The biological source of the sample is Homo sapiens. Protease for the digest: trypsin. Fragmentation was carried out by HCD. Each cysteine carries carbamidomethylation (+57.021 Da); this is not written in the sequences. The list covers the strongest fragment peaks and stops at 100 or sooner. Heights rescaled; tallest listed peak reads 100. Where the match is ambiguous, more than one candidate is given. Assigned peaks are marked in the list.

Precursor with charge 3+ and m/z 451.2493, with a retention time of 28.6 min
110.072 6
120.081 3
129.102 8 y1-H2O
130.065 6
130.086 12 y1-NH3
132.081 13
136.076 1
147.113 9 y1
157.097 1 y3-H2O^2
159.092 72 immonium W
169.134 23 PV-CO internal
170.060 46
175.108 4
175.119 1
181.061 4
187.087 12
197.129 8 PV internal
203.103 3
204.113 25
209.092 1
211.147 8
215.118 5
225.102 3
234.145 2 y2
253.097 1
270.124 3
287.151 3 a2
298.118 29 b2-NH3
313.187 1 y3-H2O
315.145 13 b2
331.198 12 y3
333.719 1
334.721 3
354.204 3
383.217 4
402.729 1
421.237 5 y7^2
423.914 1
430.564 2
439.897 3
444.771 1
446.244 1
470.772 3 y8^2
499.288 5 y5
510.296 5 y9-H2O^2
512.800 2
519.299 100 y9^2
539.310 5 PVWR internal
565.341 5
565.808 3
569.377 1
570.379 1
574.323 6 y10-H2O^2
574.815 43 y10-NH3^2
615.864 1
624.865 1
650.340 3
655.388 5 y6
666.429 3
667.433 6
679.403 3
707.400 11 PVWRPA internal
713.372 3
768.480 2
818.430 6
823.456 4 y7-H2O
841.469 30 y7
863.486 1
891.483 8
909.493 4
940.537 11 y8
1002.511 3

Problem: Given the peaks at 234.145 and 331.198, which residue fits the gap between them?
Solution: Subtraction gives 97.053, which matches the residue mass of proline (P) (97.053).

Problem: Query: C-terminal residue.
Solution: Lysine [K].

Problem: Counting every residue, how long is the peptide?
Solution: Peptide length = 11 residues.

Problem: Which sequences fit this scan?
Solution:
1. WQPVWRPAPSK | firm

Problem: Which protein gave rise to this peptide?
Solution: Protein FAM53C (FAM53C, Q9NYF3), residues 130 to 140.

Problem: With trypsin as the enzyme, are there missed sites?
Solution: None were missed.

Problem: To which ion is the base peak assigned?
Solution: mz=519.299; ion=y9^2; description=the last 9 residues (PVWRPAPSK), charge 2+